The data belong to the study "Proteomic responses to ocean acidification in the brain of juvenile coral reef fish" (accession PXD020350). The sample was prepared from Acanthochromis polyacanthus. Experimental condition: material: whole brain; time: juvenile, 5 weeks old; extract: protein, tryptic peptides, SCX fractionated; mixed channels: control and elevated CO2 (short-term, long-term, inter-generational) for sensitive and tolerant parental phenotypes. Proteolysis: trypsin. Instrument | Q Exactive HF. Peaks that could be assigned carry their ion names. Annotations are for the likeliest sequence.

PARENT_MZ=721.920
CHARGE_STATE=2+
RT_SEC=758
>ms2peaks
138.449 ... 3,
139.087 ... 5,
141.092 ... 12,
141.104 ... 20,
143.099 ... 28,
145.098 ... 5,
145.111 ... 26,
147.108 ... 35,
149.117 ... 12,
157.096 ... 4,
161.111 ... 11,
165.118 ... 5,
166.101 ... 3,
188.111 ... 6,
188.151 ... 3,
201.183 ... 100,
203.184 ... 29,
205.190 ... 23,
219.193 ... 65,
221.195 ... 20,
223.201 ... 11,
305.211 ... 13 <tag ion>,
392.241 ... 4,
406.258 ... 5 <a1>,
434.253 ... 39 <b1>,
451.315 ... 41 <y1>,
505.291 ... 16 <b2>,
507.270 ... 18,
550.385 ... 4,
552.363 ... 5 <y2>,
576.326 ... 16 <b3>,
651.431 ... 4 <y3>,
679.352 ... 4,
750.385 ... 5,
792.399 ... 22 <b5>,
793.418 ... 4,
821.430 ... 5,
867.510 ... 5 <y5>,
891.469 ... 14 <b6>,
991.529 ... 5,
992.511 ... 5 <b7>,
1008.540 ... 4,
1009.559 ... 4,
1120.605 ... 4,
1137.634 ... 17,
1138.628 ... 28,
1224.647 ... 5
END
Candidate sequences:
  (itraq8)-EAATDVTK(itraq8), secure
Modified residues: an iTRAQ 8-plex tag on the N-terminus and an iTRAQ 8-plex tag on K8; Molecular formula: C48[13C]14H107N15[15N]2O21; Monoisotopic mass: 1441.8238 Da; Share of listed intensity explained: 25%; Bond coverage: 6 of 7; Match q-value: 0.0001; Neutral mass: 1441.825 Da; Stretches of unproven order: T4-D5
Probably co-isolated: (itraq8)-SDTAAAAVK(itraq8) (2+), giving b2 507.27, y2 550.39, b4 679.35, b5 750.39, b6 821.43, b8 991.53